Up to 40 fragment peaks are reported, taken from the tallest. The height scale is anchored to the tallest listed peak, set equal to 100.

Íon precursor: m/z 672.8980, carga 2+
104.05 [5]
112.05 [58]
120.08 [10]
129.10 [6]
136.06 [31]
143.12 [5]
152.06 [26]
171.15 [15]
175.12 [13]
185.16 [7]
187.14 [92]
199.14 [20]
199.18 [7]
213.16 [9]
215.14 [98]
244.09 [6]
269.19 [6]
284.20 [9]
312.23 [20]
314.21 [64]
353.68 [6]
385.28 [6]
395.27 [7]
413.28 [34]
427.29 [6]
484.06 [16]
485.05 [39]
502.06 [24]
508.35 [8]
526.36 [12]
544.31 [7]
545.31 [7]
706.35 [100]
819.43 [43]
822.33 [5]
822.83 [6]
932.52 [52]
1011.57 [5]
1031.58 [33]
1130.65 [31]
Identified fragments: {"y1": 175.12, "y6": 706.35, "y6++": 353.68, "y7": 819.43, "y8": 932.52, "y9": 1031.58, "y10": 1130.65, "b2": 215.14, "b3": 314.21, "b4": 413.28, "b5": 526.36, "b4-H2O": 395.27, "b5-H2O": 508.35, "a2": 187.14, "a4": 385.28, "int. VV-CO": 171.15, "int. IV-CO": 185.16, "int. VV": 199.14, "int. IV": 213.16, "int. IVV": 312.23, "imm(F)": 120.08}
Leading candidate: TIVVIIPSFAER
Reliability: 99%
Alternatives: -
Monoisotopic mass: 1343.7813 Da
Bonds covered: 6 of 11
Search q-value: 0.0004
Protein match: cysteine synthase (CCNA_03740, A0A0H3CE62)
Position in protein: 307-318
Measured neutral mass: 1343.781 Da

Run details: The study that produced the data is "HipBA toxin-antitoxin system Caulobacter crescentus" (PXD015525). The origin of the sample is Caulobacter vibrioides NA1000. Recorded for this sample: strain: NA1000; material: cells; genotype: wild type; time: exponential phase; medium: PYE; extract: SCX fraction, IMAC phosphopeptide enrichment. The digestion used trypsin. Acquisition: HCD on Q Exactive.